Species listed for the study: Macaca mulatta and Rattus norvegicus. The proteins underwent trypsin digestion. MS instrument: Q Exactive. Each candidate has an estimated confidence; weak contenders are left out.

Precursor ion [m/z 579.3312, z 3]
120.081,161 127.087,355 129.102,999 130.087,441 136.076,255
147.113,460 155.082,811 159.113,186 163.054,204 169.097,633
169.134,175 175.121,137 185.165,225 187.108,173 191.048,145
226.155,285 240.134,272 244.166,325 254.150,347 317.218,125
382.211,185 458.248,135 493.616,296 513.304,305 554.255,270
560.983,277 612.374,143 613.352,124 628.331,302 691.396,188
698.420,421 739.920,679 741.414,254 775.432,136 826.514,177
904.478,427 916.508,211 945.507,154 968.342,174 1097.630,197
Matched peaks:
147.11	y1+
317.22	y3+
159.11	y3++
698.42	y7+
826.51	y8+
1097.63	y11+
613.35	y12++
691.40	y14++
739.92	y15++
493.62	y15+++
775.43	y16++
187.11	b2+
129.10	y1-H2O+
130.09	y1-NH3+
169.10	b2-H2O+
240.13	b3-H2O+
254.15	int PGV
382.21	int PGVQ
554.26	int PGVQGD
Call: VSAPGVQGDVKGPQVAVK - 0.90
Mods: none | Monoisotopic mass: 1734.9628 Da | Mass error: +5.1 ppm | Matched intensity: 54% | Bond coverage: 9 of 17 | Protein: AHNAK nucleoprotein (AHNAK, A0A5F7ZZ82) | Position in protein: 609-626 | Measured neutral mass: 1734.972 Da | Residues the ladder does not order: V1-S2, G5-V6, G8-V10, G12-V15, A16-V17